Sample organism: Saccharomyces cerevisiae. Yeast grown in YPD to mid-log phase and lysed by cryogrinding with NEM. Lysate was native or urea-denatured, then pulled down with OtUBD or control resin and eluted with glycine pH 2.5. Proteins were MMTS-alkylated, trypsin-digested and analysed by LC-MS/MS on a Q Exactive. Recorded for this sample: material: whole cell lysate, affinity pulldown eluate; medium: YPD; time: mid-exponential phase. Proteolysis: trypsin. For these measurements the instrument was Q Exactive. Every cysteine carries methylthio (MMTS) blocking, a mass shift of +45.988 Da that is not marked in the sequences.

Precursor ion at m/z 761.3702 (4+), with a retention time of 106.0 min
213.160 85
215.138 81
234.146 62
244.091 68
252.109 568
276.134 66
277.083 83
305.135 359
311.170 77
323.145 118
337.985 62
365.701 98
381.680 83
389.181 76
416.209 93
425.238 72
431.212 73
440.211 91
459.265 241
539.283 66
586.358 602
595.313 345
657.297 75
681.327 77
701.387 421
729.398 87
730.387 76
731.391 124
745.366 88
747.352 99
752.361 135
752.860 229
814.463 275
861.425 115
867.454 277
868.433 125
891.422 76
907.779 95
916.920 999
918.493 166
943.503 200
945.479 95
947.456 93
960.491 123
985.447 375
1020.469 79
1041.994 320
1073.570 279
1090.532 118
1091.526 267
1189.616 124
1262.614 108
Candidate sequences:
1) HNAPVNEVVIHPNQGELISCDRDGNIR - highly likely, 90%
Modifications: only the fixed ones | Molecular formula: C126H204N42O42S2 | Error: -1.4 ppm | Explained intensity: 54% | Bond coverage: 12 of 26 | From protein: Target of rapamycin complex subunit LST8 (LST8, P41318) | Observed mass: 3041.452 Da | Residues whose order the peaks leave open: H1-N2, P4-V5, N6-E7, P12-Q14, G15-E16, L17-D21, R22-D23, G24-R27
Explained peaks: 916.920 (y(16) 2+) | 252.109 (b(2)) | 985.447 (y(17) 2+) | 305.135 (b(3)-H2O) | 1041.994 (y(18) 2+) | 1073.570 (b(10)) | 1091.526 (y(19) 2+) | 459.265 (y(4)) | 868.433 (b(16) 2+) | 960.491 (b(9)) | 1090.532 (b(20)-H2O 2+) | 323.145 (b(3)) | 861.425 (b(8)) | 1262.614 (y(22) 2+) | 747.352 (y(13) 2+) | 365.701 (y(6) 2+) | 440.211 (int(PVNE)) | 213.160 (int(VI)) | 381.680 (b(7) 2+) | 311.170 (int(PVN)) | 730.387 (y(6)) | 657.297 (y(17) 3+) | 431.212 (b(8) 2+) | 244.091 (int(NE)) | 539.283 (int(PVNEV))